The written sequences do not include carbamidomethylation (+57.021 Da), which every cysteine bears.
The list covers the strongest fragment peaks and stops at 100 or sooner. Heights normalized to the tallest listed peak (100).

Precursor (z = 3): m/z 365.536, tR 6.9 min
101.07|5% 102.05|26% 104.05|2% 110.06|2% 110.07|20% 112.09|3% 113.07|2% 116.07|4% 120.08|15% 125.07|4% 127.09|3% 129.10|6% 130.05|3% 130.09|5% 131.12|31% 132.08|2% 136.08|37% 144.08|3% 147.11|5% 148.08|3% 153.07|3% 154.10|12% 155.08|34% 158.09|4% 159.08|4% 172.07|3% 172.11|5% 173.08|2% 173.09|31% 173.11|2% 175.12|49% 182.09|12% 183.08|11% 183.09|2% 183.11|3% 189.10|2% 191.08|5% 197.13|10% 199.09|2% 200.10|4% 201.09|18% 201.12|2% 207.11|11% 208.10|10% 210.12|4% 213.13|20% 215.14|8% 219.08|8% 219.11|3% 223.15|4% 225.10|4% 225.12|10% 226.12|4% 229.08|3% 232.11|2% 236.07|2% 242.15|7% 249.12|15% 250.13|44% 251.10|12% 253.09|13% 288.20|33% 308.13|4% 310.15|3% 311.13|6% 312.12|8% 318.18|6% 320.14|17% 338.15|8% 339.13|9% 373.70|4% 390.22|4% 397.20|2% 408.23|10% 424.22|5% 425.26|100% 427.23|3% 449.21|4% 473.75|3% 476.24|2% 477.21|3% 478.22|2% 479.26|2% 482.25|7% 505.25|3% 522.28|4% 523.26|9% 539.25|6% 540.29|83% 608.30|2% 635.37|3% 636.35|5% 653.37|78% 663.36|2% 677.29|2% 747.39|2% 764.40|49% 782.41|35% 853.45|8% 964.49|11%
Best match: LQAELDHLR
Confidence: high
Modifications: none
Cleavages seen: 7 of 8
Neutral mass: 1093.586 Da
Order not fixed by the main ion series: L1-Q2
Fragment ions:
m/z 425.26: y_3+
m/z 540.29: y_4+
m/z 653.37: y_5+
m/z 764.40: y_6-H2O+
m/z 175.12: y_1+
m/z 782.41: y_6+
m/z 288.20: y_2+
m/z 173.09: internal AE-CO
m/z 102.05: immonium E
m/z 110.07: immonium H
m/z 213.13: y_3++
m/z 201.09: internal AE
m/z 253.09: internal DH
m/z 964.49: y_8-NH3+
m/z 183.08: internal AE-H2O
m/z 408.23: y_3-NH3+
m/z 225.12: b_2-NH3+
m/z 523.26: y_4-NH3+
m/z 853.45: y_7+
m/z 482.25: y_8-H2O++
m/z 242.15: b_2+
m/z 318.18: y_5-H2O++
m/z 636.35: y_5-NH3+
m/z 101.07: immonium Q
m/z 172.11: internal QA-CO
m/z 424.22: b_4-H2O+
m/z 158.09: y_1-NH3+
m/z 522.28: y_4-H2O+
m/z 200.10: internal QA
m/z 225.10: internal DH-CO
m/z 427.23: y_7++
m/z 635.37: y_5-H2O+
m/z 112.09: immonium R-NH3

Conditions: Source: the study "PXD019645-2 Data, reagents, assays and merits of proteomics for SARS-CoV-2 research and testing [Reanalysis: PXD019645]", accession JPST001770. Peptides were generated by digestion with trypsin. Measured on Orbitrap Fusion Lumos.